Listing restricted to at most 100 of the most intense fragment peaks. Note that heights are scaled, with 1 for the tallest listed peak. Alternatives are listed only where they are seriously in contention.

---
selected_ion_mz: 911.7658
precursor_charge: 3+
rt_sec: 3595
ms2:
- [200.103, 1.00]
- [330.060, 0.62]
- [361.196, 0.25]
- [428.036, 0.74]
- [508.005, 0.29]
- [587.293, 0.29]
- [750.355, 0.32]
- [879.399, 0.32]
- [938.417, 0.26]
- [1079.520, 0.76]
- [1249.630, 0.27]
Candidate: AQYEPAAAHIDTTDGISIEYPEWR [90%]
Calculated monoisotopic mass: 2732.2718 Da
Intensity explained: 63%
Measured neutral mass: 2732.276 Da
Order taken from the database: A1-Q2, Y3-D14, G15-I16, S17-I18, P21-E22, W23-R24
Peak identities:
200.103 b_2
1079.520 y_8
750.355 y_5
879.399 y_6
587.293 y_4
1249.630 y_10
361.196 y_2

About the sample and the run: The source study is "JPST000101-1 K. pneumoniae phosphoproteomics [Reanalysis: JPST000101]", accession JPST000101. The sample analysed here came from Klebsiella pneumoniae. Recorded for this sample: extract: phosphopeptide enrichment. The proteins underwent trypsin digestion. The mass spectrometer used for acquisition was TripleTOF 5600.